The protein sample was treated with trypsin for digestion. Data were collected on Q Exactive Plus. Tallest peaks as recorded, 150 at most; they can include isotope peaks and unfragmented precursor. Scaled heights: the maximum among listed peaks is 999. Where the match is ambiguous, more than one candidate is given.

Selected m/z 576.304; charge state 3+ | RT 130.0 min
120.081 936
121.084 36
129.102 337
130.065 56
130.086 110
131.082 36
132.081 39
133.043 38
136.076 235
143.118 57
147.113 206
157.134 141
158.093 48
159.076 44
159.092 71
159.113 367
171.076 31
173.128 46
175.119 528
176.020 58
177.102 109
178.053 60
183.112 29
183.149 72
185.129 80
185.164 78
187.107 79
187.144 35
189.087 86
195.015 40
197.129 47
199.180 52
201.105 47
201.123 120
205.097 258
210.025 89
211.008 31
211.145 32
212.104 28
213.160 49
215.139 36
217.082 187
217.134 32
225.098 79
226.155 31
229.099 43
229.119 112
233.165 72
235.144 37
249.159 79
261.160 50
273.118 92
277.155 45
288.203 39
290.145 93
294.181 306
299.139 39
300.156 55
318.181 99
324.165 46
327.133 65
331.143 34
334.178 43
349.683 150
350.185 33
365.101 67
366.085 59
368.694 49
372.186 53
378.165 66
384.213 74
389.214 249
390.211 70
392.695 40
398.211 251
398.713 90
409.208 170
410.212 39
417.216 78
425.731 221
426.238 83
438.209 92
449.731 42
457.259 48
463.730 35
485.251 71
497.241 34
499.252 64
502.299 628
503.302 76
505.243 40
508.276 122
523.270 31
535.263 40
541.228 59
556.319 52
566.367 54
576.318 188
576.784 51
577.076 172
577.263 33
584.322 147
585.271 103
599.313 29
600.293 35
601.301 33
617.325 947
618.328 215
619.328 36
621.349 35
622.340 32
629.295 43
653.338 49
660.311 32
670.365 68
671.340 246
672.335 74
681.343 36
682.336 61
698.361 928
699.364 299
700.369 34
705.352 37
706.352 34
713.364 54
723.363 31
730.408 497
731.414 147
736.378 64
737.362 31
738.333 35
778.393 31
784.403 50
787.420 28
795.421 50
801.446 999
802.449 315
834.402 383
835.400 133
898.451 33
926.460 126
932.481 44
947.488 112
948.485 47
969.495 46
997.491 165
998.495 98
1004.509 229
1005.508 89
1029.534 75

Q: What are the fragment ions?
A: immonium F = 120.08, immonium F isotope = 121.08, AI-CO internal = 157.13, y1-NH3 = 158.09, y1 = 175.12, AI internal = 185.13, LV-CO internal = 185.16, PM-CO internal = 201.11, ID-CO internal = 201.12, NP internal = 212.10, LV internal = 213.16, SH internal = 225.10, PM internal = 229.10, ID internal = 229.12, a2 = 233.17, b2 = 261.16, y2-NH3 = 273.12, y2 = 290.15, AID internal = 300.16, SHV internal = 324.17, b6++ = 349.68, b6++ isotope = 350.19, y3-NH3 = 372.19, y3 = 389.21, b7++ = 398.21, b7++ isotope = 398.71, SHVN internal = 438.21, a4 = 457.26, b8++ = 463.73, b4 = 485.25, b9++ = 499.25, y4 = 502.30, y4 isotope = 503.30, b5 = 584.32, y5-H2O = 599.31, y5-NH3 = 600.29, y5 = 617.33, y5 isotope = 618.33, y5 2nd isotope = 619.33, a6 = 670.37, b6 = 698.36, b6 isotope = 699.36, b6 2nd isotope = 700.37, y6 = 730.41, y6 isotope = 731.41, b7-NH3 = 778.39, b7 = 795.42, y7 = 801.45, y7 isotope = 802.45, b8 = 926.46, y8 = 932.48, a9 = 969.50, b9 = 997.49, b9 isotope = 998.50, y9 = 1029.53

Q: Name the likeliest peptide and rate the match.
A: LFSHVNPMAIDLVDR
Conf.: 99%
Also possible: none close

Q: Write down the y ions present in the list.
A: y1, y2, y3, y4, y5, y6, y7, y8 and y9.